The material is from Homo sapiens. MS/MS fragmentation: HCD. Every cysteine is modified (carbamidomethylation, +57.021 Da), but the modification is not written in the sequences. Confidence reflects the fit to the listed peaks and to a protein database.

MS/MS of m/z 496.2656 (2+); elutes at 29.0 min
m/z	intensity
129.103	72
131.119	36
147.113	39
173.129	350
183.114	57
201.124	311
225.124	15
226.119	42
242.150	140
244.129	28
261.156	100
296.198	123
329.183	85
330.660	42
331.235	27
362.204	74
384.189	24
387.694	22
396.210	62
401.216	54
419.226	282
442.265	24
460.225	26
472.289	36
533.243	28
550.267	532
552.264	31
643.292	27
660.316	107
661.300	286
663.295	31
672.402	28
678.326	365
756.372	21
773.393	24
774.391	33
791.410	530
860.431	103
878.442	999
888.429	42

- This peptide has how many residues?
  It contains 9 residues.

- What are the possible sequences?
  ISLQMGTNK (99%)

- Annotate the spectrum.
  129.103 [y1-H2O], 147.113 [y1], 173.129 [a2], 183.114 [b2-H2O], 201.124 [b2], 242.150 [int LQ], 244.129 [y2-NH3], 261.156 [y2], 296.198 [b3-H2O], 329.183 [int SLQ], 330.660 [y6-H2O 2+], 362.204 [y3], 387.694 [y7-NH3 2+], 396.210 [y7 2+], 401.216 [y4-H2O], 419.226 [y4], 442.265 [b4], 460.225 [int SLQM], 533.243 [y5-NH3], 550.267 [y5], 660.316 [y6-H2O], 661.300 [y6-NH3], 678.326 [y6], 773.393 [y7-H2O], 774.391 [y7-NH3], 791.410 [y7], 860.431 [y8-H2O], 878.442 [y8]

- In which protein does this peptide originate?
  Calponin-1 (CNN1, P51911), residues 204 to 212; number of other genes with the same peptide: 2.

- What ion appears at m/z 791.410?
  The m/z 791.410 peak is y7, meaning the last 7 residues (LQMGTNK), charge 1+.